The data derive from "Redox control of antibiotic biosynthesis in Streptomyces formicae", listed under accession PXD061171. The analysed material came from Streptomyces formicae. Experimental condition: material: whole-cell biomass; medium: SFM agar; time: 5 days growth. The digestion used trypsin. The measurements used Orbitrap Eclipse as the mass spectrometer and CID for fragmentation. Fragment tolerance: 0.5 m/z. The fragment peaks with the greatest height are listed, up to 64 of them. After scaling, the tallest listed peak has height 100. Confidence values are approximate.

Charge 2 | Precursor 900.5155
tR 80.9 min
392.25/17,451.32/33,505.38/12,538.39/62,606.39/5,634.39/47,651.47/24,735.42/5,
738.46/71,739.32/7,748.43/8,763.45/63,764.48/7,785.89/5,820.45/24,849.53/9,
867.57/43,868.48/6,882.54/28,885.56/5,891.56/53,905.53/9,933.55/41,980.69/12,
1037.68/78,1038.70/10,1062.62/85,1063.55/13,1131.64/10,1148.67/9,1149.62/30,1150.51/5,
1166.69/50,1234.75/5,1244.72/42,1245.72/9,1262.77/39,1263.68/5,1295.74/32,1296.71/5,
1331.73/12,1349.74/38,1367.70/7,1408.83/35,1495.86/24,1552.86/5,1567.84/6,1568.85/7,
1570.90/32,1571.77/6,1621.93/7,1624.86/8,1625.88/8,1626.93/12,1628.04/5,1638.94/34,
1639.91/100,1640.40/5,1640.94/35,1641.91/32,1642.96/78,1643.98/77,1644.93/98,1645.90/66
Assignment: (+304.21)-SLEEGLESLSK(+304.21)
Conf.: 99%
Monoisotopic mass: 1799.0173 Da; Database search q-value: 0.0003; Protein match: ATP synthase subunit delta (atpH, A0A291QG59); Organism: Streptomyces formicae; Measured neutral mass: 1799.016 Da; Stretches of unproven order: none
Fragment matches: 392.25 is b1, 451.32 is y1, 505.38 is b2, 538.39 is y2, 606.39 is a3, 634.39 is b3, 651.47 is y3, 735.42 is a4, 738.46 is y4, 739.32 is y4 isotope, 763.45 is b4, 764.48 is b4 isotope, 820.45 is b5, 849.53 is y5-H2O, 867.57 is y5, 868.48 is y5 isotope, 891.56 is precursor-H2O²⁺, 905.53 is a6, 933.55 is b6, 980.69 is y6, 1037.68 is y7, 1038.70 is y7 isotope, 1062.62 is b7, 1063.55 is b7 isotope, 1131.64 is b8-H2O, 1148.67 is y8-H2O, 1149.62 is b8, 1150.51 is b8 isotope, 1166.69 is y8, 1234.75 is a9, 1244.72 is b9-H2O, 1245.72 is b9-H2O isotope, 1262.77 is b9, 1263.68 is b9 isotope, 1295.74 is y9, 1296.71 is y9 isotope, 1331.73 is b10-H2O, 1349.74 is b10, 1408.83 is y10